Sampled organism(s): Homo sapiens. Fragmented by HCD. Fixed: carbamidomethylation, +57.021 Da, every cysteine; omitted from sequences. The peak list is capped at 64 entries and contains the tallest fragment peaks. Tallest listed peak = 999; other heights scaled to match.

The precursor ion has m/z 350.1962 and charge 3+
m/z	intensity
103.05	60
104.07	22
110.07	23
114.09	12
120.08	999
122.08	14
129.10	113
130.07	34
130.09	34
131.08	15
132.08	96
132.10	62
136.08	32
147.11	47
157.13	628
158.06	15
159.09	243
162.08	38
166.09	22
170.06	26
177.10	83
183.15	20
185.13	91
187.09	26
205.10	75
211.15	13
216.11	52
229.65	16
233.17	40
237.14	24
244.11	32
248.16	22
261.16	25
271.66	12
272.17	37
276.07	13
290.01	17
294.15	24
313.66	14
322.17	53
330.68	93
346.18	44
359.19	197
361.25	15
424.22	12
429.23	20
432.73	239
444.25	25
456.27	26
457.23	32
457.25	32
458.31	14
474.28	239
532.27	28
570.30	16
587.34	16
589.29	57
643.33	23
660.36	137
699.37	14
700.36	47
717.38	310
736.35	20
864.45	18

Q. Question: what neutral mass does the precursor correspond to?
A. 1047.567 Da. Working: subtract the proton mass 1.00728 from the m/z, then multiply by 3.

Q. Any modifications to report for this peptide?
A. Modifications to report: none.

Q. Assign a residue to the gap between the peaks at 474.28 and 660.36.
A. The interval measures 186.08 and matches tryptophan (W), residue mass 186.08.

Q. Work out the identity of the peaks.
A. y1 147.11, y2 261.16, y2^2+ 131.08, y4 474.28, y5 660.36, y5^2+ 330.68, y6 717.38, y6^2+ 359.19, y7 864.45, y7^2+ 432.73, b2 185.13, y1-H2O 129.10, y1-NH3 130.09, y4-H2O 456.27, y4-NH3 457.25, y5-NH3 643.33, y5-NH3^2+ 322.17, y6-NH3 700.36, y7-NH3^2+ 424.22, a2 157.13, int(FG-CO) 177.10, int(FG) 205.10, int(GW-CO) 216.11, int(GW) 244.11, immonium F 120.08, immonium W 159.09

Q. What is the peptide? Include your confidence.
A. AIFGWGRNK (prob. 0.99)

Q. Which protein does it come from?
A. Probable E3 ubiquitin-protein ligase HERC4 (HERC4, Q5GLZ8), residues 210 to 218.